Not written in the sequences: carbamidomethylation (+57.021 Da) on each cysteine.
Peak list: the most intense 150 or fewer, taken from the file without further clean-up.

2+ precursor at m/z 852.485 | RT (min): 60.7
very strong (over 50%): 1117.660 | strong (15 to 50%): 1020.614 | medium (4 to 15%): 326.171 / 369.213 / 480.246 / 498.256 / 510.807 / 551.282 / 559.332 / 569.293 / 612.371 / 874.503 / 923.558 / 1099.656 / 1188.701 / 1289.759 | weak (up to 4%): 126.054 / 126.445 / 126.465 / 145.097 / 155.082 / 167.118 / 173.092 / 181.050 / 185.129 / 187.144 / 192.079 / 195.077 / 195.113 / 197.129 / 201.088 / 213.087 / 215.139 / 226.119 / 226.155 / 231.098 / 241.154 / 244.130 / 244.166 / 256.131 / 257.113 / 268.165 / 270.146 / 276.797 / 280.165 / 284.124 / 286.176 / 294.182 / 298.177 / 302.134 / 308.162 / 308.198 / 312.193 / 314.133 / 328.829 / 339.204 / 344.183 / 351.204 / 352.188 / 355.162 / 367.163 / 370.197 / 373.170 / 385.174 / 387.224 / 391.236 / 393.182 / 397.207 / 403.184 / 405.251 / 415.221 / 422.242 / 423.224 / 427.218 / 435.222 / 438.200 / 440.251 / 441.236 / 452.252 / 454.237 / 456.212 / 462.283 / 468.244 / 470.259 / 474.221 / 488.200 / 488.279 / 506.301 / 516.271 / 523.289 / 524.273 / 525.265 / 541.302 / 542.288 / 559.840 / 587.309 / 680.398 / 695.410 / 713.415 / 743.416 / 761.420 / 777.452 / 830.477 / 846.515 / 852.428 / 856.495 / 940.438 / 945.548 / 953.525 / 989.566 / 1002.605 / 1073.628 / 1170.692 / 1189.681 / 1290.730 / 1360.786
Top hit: ETLATAPPPITPGTLPK, probability 99%
PTMs: none; Monoisotopic mass: 1702.9505 Da; Share of listed intensity explained: 74%; Cleavages seen: 10 of 16; Protein: E3 ubiquitin-protein ligase PEP5 (SMACR_04158, A0A8S8ZQ59); Residues: 721-737; Species: Sordaria macrospora; Order taken from the database: E1-T2, P9-I10, P12-L15, P16-K17
Assigned peaks: [(145.097, "int AT-CO"), (155.082, "int PG"), (167.118, "int PP-CO"), (173.092, "int AT"), (185.129, "int LA"), (187.144, "int TL-CO"), (195.113, "int PP"), (197.129, "int TL-H2O"), (213.087, "b2-H2O"), (215.139, "int TL"), (226.119, "int ATA-H2O"), (226.155, "y2-H2O"), (231.098, "b2"), (244.130, "int ATA"), (244.166, "y2"), (256.131, "int TPG"), (268.165, "int TLA-H2O"), (270.146, "int TAP"), (286.176, "int TLA"), (294.182, "int PIT-H2O"), (308.198, "int PPI"), (312.193, "int PIT"), (326.171, "b3-H2O"), (344.183, "b3"), (369.213, "int ITPG"), (387.224, "a4"), (397.207, "b4-H2O"), (405.251, "int PPPI"), (415.221, "b4"), (462.283, "y9 2+"), (498.256, "b5-H2O"), (506.301, "int PPPIT"), (510.807, "y10 2+"), (516.271, "b5"), (559.332, "y11 2+"), (569.293, "b6-H2O"), (587.309, "b6"), (612.371, "y6"), (695.410, "y7-H2O"), (713.415, "y7"), (923.558, "y9"), (1002.605, "y10-H2O"), (1020.614, "y10"), (1099.656, "y11-H2O"), (1117.660, "y11"), (1170.692, "y12-H2O"), (1188.701, "y12"), (1289.759, "y13"), (1360.786, "y14")]

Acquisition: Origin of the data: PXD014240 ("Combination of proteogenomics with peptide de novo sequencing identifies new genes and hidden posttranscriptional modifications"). The material is from Sordaria macrospora. Recorded for this sample: strain: R19027 (wild type); genotype: wild type; genome: PRJNA391581; material: mycelium; time: 7 days; medium: BMM liquid medium; method: trypsin digestion, pH 8. The digestion used trypsin.